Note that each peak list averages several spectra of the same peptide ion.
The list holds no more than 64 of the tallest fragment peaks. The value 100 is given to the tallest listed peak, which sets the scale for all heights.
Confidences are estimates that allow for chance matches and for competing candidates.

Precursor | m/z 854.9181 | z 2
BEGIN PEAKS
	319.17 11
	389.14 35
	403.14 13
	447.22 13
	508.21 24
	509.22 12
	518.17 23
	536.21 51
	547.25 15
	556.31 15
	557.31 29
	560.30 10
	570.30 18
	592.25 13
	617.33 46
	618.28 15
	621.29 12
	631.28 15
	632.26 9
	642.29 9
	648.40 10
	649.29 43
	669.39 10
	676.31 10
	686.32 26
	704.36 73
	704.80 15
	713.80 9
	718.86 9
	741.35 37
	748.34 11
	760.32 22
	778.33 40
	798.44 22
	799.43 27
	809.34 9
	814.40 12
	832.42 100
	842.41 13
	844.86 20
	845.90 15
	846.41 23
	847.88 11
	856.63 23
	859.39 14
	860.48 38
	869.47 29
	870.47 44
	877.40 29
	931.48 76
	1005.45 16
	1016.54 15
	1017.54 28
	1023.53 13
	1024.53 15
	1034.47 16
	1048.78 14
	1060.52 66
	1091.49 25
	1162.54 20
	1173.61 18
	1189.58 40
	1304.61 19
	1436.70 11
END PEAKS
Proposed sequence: SWDFLEVQSGLQSGR, 0.99
Modifications: none
Monoisotopic mass: 1707.8216 Da
Bond coverage: 10 of 14
Residues whose order the peaks leave open: S1-D3, S13-R15
Interpreted peaks: 319.17 [y3]; 389.14 [b3]; 447.22 [y4]; 508.21 [a4]; 536.21 [b4]; 560.30 [y5]; 617.33 [y6]; 621.29 [a5]; 631.28 [b5-H2O]; 649.29 [b5]; 704.36 [y7]; 760.32 [b6-H2O]; 778.33 [b6]; 814.40 [y8-H2O]; 832.42 [y8]; 845.90 [p-H2O²⁺]; 846.41 [p-NH3²⁺]; 859.39 [b7-H2O]; 877.40 [b7]; 931.48 [y9]; 1005.45 [b8]; 1060.52 [y10]; 1173.61 [y11]

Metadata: The sample material stems from Zea mays. Fragmentation type: CID.